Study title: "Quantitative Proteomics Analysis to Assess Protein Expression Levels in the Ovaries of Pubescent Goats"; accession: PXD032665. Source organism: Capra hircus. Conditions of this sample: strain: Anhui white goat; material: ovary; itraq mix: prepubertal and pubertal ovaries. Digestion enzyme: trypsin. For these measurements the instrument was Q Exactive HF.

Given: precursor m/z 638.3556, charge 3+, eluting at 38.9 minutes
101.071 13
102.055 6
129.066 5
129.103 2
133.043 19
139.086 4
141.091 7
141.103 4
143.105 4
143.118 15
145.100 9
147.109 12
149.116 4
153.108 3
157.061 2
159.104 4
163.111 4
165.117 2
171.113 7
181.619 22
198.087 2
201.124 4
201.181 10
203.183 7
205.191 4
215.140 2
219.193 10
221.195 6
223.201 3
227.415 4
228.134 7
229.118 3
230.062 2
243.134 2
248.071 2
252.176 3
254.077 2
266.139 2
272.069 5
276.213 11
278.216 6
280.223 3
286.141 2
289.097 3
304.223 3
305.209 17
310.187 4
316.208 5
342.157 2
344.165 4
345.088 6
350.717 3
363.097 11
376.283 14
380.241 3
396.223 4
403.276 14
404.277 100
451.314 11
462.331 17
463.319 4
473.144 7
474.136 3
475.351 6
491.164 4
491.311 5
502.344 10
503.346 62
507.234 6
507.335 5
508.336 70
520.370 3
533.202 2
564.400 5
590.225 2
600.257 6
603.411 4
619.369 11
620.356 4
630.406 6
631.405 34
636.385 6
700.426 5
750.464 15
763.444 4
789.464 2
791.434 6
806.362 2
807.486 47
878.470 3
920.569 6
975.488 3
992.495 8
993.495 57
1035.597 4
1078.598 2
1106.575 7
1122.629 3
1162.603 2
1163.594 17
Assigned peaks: Imm-Q 101.071, Imm-C(cam) 133.043, internal LG-CO 143.118, internal LG 171.113, internal DL-CO 201.124, internal VQ 228.134, internal DL 229.118, internal C(cam)S 248.071, internal DLG 286.141, internal QC(cam) 289.097, tag ion 305.209, y2-H2O++ 310.187, internal C(cam)SD-H2O 345.088, internal C(cam)SD 363.097, a1 376.283, b1 404.277, y1 451.314, a2 475.351, b2 503.346, a3 603.411, y2-H2O 619.369, y2-NH3 620.356, b3 631.405, y3 750.464, a4 763.444, y4-H2O 789.464, b4 791.434, y4 807.486, b5 878.470, y5 920.569, b6-H2O 975.488, b6 993.495, y6 1035.597, b7 1106.575, y7 1122.629, b8 1163.594
Putative peptide: (itraq8)-VVQC(cam)SDLGLE(cam)K(itraq8)
Confidence in the match: moderate, 75%
Runners-up: none of these - very weak, 25%
Neutral mass: 1912.045 Da